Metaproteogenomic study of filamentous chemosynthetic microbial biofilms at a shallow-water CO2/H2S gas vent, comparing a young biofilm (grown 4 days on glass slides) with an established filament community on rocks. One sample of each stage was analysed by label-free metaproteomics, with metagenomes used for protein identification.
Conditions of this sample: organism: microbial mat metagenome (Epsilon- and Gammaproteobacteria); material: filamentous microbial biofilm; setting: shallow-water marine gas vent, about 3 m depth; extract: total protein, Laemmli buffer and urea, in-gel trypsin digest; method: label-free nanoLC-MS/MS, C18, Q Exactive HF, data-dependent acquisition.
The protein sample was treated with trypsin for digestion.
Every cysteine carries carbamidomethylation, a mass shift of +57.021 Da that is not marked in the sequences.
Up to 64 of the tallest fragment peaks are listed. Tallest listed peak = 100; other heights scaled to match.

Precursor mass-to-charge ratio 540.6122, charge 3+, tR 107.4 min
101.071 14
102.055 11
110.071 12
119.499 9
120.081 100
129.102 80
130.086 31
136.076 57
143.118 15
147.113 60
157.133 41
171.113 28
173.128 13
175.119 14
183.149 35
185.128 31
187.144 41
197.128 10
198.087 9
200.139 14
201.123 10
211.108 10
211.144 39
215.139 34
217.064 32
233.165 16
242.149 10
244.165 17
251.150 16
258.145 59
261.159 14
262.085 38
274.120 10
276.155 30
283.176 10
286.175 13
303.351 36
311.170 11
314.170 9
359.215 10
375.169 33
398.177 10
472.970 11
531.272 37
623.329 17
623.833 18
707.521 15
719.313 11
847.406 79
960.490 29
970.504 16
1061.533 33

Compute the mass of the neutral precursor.
It comes to 1618.815 Da, via (m/z − 1.00728) × 3.

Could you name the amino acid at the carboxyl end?
Residue: lysine (K).

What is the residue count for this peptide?
Number of residues: 13.

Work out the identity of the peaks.
m/z 147.113: y1 +K
m/z 276.155: y2 +E
m/z 847.406: y6
m/z 960.490: y7 +I
m/z 1061.533: y8 +T
m/z 531.272: y8^2
m/z 623.329: y10^2 +AL
m/z 262.085: b2 +M[+15.9949]N
m/z 375.169: b3 +I
m/z 129.102: y1-18
m/z 130.086: y1-17
m/z 258.145: y2-18
m/z 198.087: b2-64
m/z 311.170: b3-64
m/z 286.175: ALT internal
m/z 102.055: Imm-E
m/z 623.833: y10^2 13C

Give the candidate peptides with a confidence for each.
M[+15.9949]NIALTIWNRDEK - high

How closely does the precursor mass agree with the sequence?
We calculate m/z 540.6119, so the error is +0.6 ppm.

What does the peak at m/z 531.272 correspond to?
The m/z 531.272 peak is y8^2, meaning the last 8 residues (TIWNRDEK), charge 2+.

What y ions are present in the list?
y1, y2, y6, y7, y8 and y10.